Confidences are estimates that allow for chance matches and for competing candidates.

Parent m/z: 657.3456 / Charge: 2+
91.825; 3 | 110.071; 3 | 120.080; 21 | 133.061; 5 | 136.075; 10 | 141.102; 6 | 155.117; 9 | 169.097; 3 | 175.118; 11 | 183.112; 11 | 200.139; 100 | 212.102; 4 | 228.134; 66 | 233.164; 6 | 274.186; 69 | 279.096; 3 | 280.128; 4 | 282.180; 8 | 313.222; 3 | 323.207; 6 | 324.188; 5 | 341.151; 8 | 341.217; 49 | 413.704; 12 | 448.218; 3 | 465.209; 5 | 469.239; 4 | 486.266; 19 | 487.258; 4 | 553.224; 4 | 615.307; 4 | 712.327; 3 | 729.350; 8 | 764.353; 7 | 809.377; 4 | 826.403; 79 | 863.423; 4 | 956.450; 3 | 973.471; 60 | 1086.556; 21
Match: NLIFPNEPDVR
Confidence: 99%
Not ruled out: nothing close
Modified residues: none | Molecular formula: C59H92N16O18 | Mass error: -0.7 ppm | Share of listed intensity explained: 85% | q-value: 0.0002 | Source protein: Odorant-binding protein 99c (Obp99c, A9QK28) | Precursor neutral mass: 1312.677 Da | Residues whose order the peaks leave open: N1-L2, P8-D9
What each peak is: [(120.080, "Imm-F"), (175.118, "y1"), (200.139, "a2"), (212.102, "internal PN"), (228.134, "b2"), (274.186, "y2"), (313.222, "a3"), (323.207, "b3-H2O"), (324.188, "b3-NH3"), (341.217, "b3"), (413.704, "y7++"), (469.239, "y4-NH3"), (486.266, "y4"), (553.224, "internal PNEPD"), (615.307, "y5"), (712.327, "y6-NH3"), (729.350, "y6"), (809.377, "y7-NH3"), (826.403, "y7"), (956.450, "y8-NH3"), (973.471, "y8"), (1086.556, "y9")]

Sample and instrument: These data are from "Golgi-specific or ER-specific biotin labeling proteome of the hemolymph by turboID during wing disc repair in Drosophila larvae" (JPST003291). Sampled organism(s): Drosophila melanogaster. The study asks which fat body-derived humoral proteins, secreted through the Golgi, support wing imaginal disc repair in Drosophila larvae. Golgi-targeted (Mgat2-V5-TurboID), ER-targeted (BirA*G3-ER) or cytosolic (V5-TurboID) biotin ligases were expressed in the fat body. Biotinylated hemolymph proteins were profiled at 0 h and 6 h after genetic wing disc ablation, or without ablation, in three biological replicates. The peptides result from digestion with trypsin. Instrument: Q Exactive; fragmentation: HCD.